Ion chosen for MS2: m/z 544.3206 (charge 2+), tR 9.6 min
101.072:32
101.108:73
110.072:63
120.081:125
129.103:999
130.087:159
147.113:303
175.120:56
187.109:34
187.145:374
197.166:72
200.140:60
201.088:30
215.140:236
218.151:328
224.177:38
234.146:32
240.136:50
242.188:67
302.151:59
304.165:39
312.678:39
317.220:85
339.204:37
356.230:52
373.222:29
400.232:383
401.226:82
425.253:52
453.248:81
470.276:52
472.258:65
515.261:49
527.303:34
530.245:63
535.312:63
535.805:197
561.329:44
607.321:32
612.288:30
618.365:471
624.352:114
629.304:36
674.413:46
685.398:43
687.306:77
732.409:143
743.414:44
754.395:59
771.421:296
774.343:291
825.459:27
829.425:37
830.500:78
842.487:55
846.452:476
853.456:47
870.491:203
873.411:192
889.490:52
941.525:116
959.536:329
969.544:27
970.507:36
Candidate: KLNNPGFVAK, near certain
Chemical formula: C50H82N14O13
Calculated mass: 1086.6186 Da
Precursor error: +7.4 ppm
Explained intensity: 66%
Cleavages seen: 8 of 9
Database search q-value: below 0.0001
Taxon: Acididesulfobacillus acetoxydans
Observed mass: 1086.627 Da
Matched peaks: 101.108 = a(1), 120.081 = imm(F), 129.103 = y(1)-18, 130.087 = y(1)-17, 147.113 = y(1), 200.140 = y(2)-18, 218.151 = y(2), 224.177 = b(2)-18, 242.188 = b(2), 302.151 = PGF internal, 304.165 = b(6)-17^2+, 312.678 = b(6)^2+, 317.220 = y(3), 339.204 = b(3)-17, 356.230 = b(3), 453.248 = b(4)-17, 470.276 = b(4), 472.258 = PGFVA internal, 535.312 = p-18^2+, 535.805 = p-17^2+, 607.321 = b(6)-17, 618.365 = y(6), 624.352 = b(6), 732.409 = y(7), 754.395 = b(7)-17, 771.421 = b(7), 829.425 = y(8)-17, 842.487 = a(8), 846.452 = y(8), 853.456 = b(8)-17, 870.491 = b(8), 941.525 = b(9), 959.536 = y(9)

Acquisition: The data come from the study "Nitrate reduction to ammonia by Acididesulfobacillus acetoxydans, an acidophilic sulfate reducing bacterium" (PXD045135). Sample species: Acididesulfobacillus acetoxydans. Sample details: strain: DSM 29876; material: cells; medium: anoxic basal medium with glycerol and yeast extract; time: mid-exponential phase; treatment: nitrate as electron acceptor (20 mM nitrate). The digestion used trypsin. Recorded with HCD fragmentation (instrument: Orbitrap Exploris 480).